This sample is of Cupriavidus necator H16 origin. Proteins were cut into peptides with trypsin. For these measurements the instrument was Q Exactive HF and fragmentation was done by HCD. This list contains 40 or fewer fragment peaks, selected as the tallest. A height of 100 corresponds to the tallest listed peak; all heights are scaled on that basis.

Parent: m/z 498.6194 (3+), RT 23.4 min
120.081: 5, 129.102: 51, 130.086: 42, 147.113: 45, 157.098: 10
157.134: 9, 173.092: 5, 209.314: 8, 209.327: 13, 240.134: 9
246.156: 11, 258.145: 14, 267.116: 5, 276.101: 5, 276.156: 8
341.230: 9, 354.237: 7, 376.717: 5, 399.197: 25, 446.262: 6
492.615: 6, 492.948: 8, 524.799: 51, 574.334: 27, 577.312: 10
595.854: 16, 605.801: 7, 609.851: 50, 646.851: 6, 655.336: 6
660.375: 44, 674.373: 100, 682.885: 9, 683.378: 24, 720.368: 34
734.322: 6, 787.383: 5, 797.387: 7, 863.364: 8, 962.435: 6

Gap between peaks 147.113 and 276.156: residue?
A gap of 129.043 fits glutamate (E), residue mass 129.043.

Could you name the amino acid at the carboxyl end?
The residue is lysine (K).

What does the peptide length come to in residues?
13 residues.

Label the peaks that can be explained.
* 147.11 = y1 +K
* 276.16 = y2 +E
* 446.26 = y4 +VA
* 787.38 = y7 +PED
* 577.31 = y10++ +PIR
* 341.23 = b3 +ALR
* 354.24 = b6++ +PIR
* 524.80 = b9++ +PED
* 574.33 = b10++ +V
* 609.85 = b11++ +A
* 674.37 = b12++ +E
* 129.10 = y1-H2O
* 130.09 = y1-NH3
* 258.15 = y2-H2O
* 646.85 = y11-NH3++
* 157.13 = a2
* 492.62 = prec-H2O+++
* 492.95 = prec-NH3+++

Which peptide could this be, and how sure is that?
ALRPIRPEDVAEK
Estimated confidence: very strong, 99%

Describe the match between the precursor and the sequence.
Compared with the calculated m/z (498.6193), the error amounts to +0.1 ppm.

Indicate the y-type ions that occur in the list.
y1, y2, y4, y7 and y10.

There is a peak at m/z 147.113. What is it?
m/z 147.113 is y1: the last residue (K), charge 1+.

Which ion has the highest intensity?
The signal at m/z 674.373 corresponds to b12++, namely the first 12 residues (ALRPIRPEDVAE), charge 2+.